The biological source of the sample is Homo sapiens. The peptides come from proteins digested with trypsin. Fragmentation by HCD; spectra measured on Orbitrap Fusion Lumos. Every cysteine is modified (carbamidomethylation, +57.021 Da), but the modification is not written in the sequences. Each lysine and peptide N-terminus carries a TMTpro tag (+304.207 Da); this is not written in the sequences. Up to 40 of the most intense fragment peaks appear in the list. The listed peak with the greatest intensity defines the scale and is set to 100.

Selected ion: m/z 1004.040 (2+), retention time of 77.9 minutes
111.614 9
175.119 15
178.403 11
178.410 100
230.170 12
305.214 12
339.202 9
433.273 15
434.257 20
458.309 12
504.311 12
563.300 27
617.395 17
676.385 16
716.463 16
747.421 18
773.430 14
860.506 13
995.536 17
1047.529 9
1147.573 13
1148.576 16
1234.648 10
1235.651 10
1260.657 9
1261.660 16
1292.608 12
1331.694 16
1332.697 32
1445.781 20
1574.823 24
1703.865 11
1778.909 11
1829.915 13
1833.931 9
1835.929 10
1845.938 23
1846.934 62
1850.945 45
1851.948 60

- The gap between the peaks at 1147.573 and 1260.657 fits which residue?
  The residue matching the gap of 113.084 is leucine or isoleucine (L/I), residue mass 113.084.

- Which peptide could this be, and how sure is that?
  EEIALTSGEWEVLAR
Estimated probability: 99%

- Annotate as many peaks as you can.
  y1+ 175.119 | y4+ 458.309 | y6+ 773.430 | y10+ 1147.573 | y11+ 1260.657 | y12+ 1331.694 | b1+ 434.257 | b2+ 563.300 | b3+ 676.385 | b4+ 747.421 | b5+ 860.506 | b9+ 1234.648 | prec-NH3++ 995.536 | tag ion 305.214 | y10+ isotope 1148.576 | b9+ isotope 1235.651

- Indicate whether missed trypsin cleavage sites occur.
  None were missed.